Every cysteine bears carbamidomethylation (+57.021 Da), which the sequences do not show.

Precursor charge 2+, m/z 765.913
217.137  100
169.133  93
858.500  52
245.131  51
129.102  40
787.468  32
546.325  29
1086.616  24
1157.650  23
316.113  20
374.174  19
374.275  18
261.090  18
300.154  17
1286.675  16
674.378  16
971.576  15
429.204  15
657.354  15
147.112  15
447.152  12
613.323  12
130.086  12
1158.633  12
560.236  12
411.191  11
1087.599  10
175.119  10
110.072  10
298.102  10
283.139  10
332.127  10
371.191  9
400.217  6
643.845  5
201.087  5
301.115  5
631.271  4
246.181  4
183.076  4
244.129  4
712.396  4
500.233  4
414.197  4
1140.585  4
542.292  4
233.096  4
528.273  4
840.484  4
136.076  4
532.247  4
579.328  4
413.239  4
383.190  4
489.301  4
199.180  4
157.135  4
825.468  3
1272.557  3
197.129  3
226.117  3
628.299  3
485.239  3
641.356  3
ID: LMEADIAIQGDKVK (firm)
PTMs: none
Elemental formula: C66H115N17O22S
Calculated mass: 1529.8123 Da
Protein match: Spectrin beta chain, erythrocytic (SPTB, P11277)
Residues: 572-585
Neutral mass: 1529.811 Da
Order not shown by the fragments: L1-M2
Peak identities:
y1-18 129.102
y1-17 130.086
y1 147.112
int EA-18 183.076
int EA 201.087
a2 217.137
int ME-28 233.096
int DK 244.129
b2 245.131
y2 246.181
int ME 261.090
int EAD-18 298.102
int ADI 300.154
int QGD 301.115
int EAD 316.113
int MEA 332.127
int ADIA 371.191
b3 374.174
y3 374.275
int GDKV 400.217
int DIAI 413.239
int IQGD 414.197
int MEAD 447.152
y4 489.301
y5 546.325
b5 560.236
y11(2+) 579.328
y12(2+) 643.845
y6-17 657.354
y6 674.378
y7 787.468
y8-18 840.484
y8 858.500
y9 971.576
y10 1086.616
y11 1157.650
y12 1286.675

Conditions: Derived from Homo sapiens. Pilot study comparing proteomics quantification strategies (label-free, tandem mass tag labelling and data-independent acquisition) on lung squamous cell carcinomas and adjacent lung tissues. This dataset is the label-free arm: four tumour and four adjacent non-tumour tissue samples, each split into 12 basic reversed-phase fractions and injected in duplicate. Sample conditions: material: lung tissue; clinical group: adjacent non-tumor lung; method: label-free LC-MS/MS, Q Exactive, basic reversed-phase fractionation; fraction: bRPLC fraction 12. Protease used: trypsin. The fragments were produced by HCD.